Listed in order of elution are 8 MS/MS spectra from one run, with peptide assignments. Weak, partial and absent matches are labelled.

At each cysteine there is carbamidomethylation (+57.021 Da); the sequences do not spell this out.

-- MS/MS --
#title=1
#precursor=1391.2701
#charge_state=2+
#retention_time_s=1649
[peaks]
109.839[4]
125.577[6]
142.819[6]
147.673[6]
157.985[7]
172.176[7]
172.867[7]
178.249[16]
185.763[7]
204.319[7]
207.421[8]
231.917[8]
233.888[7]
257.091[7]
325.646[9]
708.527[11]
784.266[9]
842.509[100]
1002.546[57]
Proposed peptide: unassigned

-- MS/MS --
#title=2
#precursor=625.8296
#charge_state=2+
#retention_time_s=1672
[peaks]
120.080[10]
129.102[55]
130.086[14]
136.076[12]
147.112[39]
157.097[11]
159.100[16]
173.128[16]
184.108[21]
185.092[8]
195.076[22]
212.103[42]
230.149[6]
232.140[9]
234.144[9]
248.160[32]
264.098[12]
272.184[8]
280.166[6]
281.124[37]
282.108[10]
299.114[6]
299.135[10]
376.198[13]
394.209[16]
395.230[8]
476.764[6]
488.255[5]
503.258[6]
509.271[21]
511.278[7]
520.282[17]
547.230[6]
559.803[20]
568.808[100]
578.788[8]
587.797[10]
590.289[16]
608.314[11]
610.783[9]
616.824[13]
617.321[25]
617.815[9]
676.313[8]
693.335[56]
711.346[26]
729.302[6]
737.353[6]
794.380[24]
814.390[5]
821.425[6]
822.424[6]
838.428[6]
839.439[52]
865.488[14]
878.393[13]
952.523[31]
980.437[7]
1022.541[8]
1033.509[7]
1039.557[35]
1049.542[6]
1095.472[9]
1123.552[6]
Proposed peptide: no reliable match

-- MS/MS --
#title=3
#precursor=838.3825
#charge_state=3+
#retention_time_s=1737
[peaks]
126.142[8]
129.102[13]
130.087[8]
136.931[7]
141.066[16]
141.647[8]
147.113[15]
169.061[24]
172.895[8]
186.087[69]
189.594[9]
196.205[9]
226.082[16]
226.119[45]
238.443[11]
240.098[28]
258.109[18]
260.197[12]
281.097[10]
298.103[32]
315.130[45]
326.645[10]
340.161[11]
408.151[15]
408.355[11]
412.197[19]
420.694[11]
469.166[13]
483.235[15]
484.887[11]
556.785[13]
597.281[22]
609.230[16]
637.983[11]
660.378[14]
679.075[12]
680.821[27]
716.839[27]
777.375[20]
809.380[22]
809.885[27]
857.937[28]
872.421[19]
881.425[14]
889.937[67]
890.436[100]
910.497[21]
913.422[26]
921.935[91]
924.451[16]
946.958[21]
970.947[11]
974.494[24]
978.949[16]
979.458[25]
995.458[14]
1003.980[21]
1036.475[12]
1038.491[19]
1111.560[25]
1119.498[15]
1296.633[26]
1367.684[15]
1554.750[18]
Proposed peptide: ANEQNNPQWANAHNAELM[Oxidation]GM[Oxidation]LK (90%)
Precursor error: +1.3 ppm
Peak annotations:
147.113  y1
260.197  y2
924.451  y8
1038.491  y9
680.821  y12++
809.380  y14++
921.935  y16++
978.949  y17++
186.087  b2
315.130  b3
129.102  y1-H2O
130.087  y1-NH3
660.378  y6-CH4SO
974.494  y9-CH4SO
1111.560  y10-CH4SO
1296.633  y12-CH4SO
777.375  y14-CH4SO++
889.937  y16-CH4SO++
913.422  y16-NH3++
946.958  y17-CH4SO++
169.061  b2-NH3
298.103  b3-NH3
340.161  internal NPQ
412.197  internal PQW
483.235  internal PQWA
597.281  internal PQWAN
809.885  y14++ M+1
890.436  y16-CH4SO++ M+1
979.458  y17++ M+1

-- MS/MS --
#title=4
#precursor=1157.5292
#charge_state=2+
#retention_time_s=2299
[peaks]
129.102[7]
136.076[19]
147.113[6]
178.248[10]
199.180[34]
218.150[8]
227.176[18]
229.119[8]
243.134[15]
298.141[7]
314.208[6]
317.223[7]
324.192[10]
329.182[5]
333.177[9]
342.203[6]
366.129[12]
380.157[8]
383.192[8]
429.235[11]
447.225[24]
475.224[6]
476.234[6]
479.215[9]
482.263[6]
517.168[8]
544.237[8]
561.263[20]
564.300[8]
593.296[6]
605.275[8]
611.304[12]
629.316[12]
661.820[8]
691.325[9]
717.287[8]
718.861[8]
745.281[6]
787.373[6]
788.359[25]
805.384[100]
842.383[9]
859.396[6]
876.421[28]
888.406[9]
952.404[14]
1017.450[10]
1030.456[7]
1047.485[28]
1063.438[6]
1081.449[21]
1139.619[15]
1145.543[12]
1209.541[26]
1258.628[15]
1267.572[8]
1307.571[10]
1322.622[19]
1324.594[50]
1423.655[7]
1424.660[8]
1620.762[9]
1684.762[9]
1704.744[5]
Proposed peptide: no peptide assigned

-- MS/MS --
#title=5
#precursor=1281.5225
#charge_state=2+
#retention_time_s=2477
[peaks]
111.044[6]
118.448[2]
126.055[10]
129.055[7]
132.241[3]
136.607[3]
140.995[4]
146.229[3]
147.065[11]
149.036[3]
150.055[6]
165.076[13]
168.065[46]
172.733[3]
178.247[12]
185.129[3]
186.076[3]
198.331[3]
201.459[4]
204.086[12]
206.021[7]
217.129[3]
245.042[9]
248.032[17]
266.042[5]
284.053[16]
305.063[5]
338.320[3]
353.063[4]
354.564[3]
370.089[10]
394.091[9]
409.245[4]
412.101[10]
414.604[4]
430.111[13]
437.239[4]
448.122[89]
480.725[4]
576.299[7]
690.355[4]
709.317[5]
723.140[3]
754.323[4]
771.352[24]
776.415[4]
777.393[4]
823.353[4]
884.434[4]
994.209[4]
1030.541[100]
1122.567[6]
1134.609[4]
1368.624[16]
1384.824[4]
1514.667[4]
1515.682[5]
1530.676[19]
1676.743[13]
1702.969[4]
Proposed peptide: unassigned

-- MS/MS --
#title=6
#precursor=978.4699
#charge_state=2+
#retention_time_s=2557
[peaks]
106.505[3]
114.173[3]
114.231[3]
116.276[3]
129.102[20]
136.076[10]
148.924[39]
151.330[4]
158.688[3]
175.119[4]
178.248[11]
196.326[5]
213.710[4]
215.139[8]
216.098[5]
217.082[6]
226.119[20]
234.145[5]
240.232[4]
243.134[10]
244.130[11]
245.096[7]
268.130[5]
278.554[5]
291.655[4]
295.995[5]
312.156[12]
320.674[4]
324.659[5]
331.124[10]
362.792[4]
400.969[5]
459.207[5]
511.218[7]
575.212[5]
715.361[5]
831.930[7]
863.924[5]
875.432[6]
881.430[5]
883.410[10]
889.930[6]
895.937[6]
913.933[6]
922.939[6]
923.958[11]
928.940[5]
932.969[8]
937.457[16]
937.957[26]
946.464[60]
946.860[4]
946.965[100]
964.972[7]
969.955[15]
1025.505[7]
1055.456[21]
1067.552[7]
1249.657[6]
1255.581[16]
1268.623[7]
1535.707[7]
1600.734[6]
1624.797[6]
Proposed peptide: unidentified

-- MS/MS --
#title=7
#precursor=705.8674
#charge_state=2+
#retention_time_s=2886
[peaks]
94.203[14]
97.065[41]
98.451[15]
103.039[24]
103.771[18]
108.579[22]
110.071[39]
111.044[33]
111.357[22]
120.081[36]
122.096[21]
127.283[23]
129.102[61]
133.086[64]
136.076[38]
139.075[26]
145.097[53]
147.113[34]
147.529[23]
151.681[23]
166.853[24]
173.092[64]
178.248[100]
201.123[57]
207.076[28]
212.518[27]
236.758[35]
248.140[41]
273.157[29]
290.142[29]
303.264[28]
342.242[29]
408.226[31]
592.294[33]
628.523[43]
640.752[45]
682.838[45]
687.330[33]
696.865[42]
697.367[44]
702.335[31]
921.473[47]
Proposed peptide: no peptide assigned

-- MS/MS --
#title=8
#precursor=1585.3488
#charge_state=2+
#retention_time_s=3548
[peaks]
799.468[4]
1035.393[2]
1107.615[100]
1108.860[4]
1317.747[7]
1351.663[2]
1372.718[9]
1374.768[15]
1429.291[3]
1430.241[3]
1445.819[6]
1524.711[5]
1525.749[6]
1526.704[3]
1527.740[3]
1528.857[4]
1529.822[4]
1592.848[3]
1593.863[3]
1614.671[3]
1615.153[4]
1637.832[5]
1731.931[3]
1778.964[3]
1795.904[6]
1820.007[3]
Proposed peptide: AQILPSGVNDQLDLLM[Oxidation]AGPIPPNPTELIAR (90%)
Precursor error: -0.7 ppm
Peak annotations:
799.468  y7
1107.615  y10
1317.747  y12
1374.768  y13
1445.819  y14
1592.848  y15
1372.718  y26++
1351.663  b13
1795.904  b17
1731.931  b17-CH4SO
1593.863  y15 M+1

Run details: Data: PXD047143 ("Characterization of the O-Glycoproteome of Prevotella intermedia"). The origin of the sample is Prevotella intermedia ATCC 25611 = DSM 20706. Proteins were subjected to digestion with trypsin. MS instrument: Orbitrap Fusion Lumos.